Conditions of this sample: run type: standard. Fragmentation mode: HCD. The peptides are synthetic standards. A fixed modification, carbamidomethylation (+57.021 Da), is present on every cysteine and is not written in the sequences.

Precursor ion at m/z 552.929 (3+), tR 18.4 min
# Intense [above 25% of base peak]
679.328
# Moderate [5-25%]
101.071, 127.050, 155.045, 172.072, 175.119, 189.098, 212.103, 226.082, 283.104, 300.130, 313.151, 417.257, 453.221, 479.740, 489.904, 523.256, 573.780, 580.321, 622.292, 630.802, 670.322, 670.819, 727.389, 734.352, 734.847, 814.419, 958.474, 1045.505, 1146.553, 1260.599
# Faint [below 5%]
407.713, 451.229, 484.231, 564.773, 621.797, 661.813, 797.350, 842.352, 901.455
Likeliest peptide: GNQPNTSGSSFYNKR
Certainty: 99%
Alternative assignments: none
Chemical formula: C69H105N23O25
Calculated mass: 1655.7652 Da
Cleavages seen: 12 of 14
Marked peaks:
101.071  imm Q
155.045  b2-NH3
172.072  b2
175.119  y1
212.103  int PN
283.104  b3-NH3
300.130  b3
313.151  int PNT
407.713  y6(2+)
417.257  y3
451.229  y7(2+)
453.221  y12(3+)
479.740  y8(2+)
523.256  y9(2+)
564.773  y10-H2O(2+)
573.780  y10(2+)
580.321  y4
621.797  y11-H2O(2+)
622.292  y11-NH3(2+)
630.802  y11(2+)
670.322  y12-H2O(2+)
670.819  y12-NH3(2+)
679.328  y12(2+)
727.389  y5
734.352  y13-H2O(2+)
734.847  y13-NH3(2+)
814.419  y6
901.455  y7
958.474  y8
1045.505  y9
1146.553  y10
1260.599  y11